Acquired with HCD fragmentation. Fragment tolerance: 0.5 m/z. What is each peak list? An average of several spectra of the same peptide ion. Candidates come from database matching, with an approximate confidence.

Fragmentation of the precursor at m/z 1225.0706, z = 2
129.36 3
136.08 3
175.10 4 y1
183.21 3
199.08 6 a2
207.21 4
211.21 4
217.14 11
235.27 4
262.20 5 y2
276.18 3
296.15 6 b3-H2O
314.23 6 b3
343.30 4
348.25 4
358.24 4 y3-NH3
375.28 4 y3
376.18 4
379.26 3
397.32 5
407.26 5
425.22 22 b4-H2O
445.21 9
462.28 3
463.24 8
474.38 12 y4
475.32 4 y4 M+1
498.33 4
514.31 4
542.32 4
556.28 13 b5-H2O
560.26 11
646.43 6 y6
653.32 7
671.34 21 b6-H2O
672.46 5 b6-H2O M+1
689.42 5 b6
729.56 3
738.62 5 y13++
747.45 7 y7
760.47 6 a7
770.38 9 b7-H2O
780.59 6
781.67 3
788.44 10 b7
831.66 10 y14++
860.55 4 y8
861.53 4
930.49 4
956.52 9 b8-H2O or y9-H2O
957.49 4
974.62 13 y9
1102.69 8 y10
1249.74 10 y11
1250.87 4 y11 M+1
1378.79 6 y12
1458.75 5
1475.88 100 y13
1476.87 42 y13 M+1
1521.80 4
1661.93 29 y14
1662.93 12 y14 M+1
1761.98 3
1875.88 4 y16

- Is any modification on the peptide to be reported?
  Modifications to report: none.

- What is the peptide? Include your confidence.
  EPSEMDVWPEFQNLTGDVISR
Posterior probability: 0.99

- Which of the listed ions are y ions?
  y1, y2, y3, y4, y6, y7, y8, y9, y10, y11, y12, y13, y14 and y16.